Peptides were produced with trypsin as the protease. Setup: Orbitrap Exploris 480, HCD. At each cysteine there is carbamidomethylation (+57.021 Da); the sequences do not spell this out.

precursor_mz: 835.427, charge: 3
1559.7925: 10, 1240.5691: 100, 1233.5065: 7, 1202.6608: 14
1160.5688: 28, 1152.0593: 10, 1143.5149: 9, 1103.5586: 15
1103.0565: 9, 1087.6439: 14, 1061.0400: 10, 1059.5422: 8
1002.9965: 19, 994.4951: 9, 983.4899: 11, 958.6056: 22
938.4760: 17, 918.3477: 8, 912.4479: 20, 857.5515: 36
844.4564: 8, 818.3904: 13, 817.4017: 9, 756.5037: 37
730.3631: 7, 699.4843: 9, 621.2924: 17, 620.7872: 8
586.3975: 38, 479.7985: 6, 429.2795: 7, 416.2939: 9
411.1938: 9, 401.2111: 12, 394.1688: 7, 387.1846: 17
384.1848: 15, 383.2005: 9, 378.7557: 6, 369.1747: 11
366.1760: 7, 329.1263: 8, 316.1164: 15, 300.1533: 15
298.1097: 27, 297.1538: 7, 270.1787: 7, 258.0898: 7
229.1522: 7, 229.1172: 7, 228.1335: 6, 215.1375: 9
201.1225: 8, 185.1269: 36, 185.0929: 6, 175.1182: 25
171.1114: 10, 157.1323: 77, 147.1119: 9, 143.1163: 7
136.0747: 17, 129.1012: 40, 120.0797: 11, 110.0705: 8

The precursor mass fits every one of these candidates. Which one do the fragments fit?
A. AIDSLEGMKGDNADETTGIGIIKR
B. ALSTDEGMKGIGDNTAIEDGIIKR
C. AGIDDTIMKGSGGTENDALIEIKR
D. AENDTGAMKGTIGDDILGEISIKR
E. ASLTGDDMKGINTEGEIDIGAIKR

Selected: A, AIDSLEGMKGDNADETTGIGIIKR. A count of matched b and y ions gives 22 for A, 6 for B, 4 for C, 2 for D and 2 for E.

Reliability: confident, 99%
Peaks accounted for: 175.12 y_1 | 416.29 y_3 | 586.40 y_5 | 699.48 y_6 | 756.50 y_7 | 378.76 y_7²⁺ | 857.55 y_8 | 429.28 y_8²⁺ | 958.61 y_9 | 479.80 y_9²⁺ | 1087.64 y_10 | 1202.66 y_11 | 1559.79 y_15 | 844.46 y_16²⁺ | 938.48 y_18²⁺ | 1003.00 y_19²⁺ | 1059.54 y_20²⁺ | 1103.06 y_21²⁺ | 1160.57 y_22²⁺ | 185.13 b_2 | 300.15 b_3 | 387.18 b_4 | 994.50 y_19-NH3²⁺ | 1152.06 y_22-NH3²⁺ | 369.17 b_4-H2O | 157.13 a_2 | 143.12 internal GI-CO | 171.11 internal GI | 201.12 internal SL | 228.13 internal GIG | 229.12 internal ID | 1103.56 y_21²⁺ M+1